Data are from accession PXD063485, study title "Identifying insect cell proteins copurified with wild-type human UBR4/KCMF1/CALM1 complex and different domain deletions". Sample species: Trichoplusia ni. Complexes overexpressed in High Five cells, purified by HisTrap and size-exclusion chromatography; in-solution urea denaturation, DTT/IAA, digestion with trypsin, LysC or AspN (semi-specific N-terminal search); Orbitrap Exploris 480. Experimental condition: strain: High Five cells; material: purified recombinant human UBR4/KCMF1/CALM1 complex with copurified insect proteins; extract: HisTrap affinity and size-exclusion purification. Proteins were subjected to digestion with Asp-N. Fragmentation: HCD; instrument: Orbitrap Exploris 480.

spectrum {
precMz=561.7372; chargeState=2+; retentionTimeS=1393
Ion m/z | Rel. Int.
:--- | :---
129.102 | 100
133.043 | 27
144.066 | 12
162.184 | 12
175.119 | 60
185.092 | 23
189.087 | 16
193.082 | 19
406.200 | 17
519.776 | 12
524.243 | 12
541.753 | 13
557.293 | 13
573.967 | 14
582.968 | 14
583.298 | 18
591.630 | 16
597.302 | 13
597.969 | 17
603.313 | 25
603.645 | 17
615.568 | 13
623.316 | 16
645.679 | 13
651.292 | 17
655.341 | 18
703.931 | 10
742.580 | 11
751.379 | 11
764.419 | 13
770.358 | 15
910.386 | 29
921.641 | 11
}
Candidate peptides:
1. DPC(+57.02)VRAAC(+57.02)SS - highly likely, 90%
Modifications: carbamidomethylation on C3 and carbamidomethylation on C8 | Precursor error: +0.4 ppm | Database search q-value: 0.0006 | Protein match: Hemolin (LOC113507179, A0A7E5WY89) | Protein's organism: Trichoplusia ni
Fragment assignments:
133.043 imm C(cam)
185.092 a2
193.082 y2
651.292 y6
770.358 b7
910.386 y8